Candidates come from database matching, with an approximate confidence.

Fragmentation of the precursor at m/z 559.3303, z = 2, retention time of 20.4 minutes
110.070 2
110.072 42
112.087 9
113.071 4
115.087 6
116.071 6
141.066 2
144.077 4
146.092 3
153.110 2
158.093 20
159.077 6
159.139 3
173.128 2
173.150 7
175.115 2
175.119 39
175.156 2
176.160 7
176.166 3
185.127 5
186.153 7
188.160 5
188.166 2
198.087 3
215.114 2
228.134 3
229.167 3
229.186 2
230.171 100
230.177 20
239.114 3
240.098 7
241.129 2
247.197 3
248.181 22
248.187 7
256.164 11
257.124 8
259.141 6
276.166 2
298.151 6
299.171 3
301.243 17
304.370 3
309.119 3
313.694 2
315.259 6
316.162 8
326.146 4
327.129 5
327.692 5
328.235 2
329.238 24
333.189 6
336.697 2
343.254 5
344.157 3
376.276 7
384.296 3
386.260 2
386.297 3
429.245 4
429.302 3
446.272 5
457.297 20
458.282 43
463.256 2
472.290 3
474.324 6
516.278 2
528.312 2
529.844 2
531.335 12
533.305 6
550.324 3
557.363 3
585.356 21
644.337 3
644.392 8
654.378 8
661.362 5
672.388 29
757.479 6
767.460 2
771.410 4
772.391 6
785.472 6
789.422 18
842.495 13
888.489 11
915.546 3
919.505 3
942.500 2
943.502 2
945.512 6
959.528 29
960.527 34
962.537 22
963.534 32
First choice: [+229.1629]-VQQSLGTR 99%
Modified residues: a TMT 6/10/11-plex tag on the N-terminus; Elemental formula: C44[13C]4H85N14[15N]O15; Theoretical neutral mass: 1116.6454 Da; Precursor error: +0.6 ppm; Bonds covered: 7 of 7; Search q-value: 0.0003; Protein match: eIF5-mimic protein 1 (BZW2, Q9Y6E2); Order taken from the database: none
What each peak is: intact tag 230.171; y1 175.119; b4 672.388; b1 329.238; b3 585.356; y1-NH3 158.093; b2 457.297; y7 789.422; a1 301.243; b6 842.495; imm R-NH3 112.087; b4-H2O 654.378; y3-NH3 316.162; a4 644.392; b5 785.472; y7-NH3 772.391; y3 333.189; y5 533.305; y2-NH3 259.141; a5 757.479; y6 661.362; y4 446.272; y4-NH3 429.245; y7-H2O 771.410; int QQS-H2O 326.146; int QQS 344.157; y6-NH3 644.337; a2 429.302; parent-H2O^2 550.324; a3 557.363; y2 276.166; y5-NH3 516.278; b5-H2O 767.460

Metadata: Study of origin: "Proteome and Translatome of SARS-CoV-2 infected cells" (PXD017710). Species sampled: Homo sapiens. Conditions of this sample: run type: fraction series; material: cells; fraction: 8. Enzyme: trypsin. Fragment spectra were generated by HCD and measured on Q Exactive HF.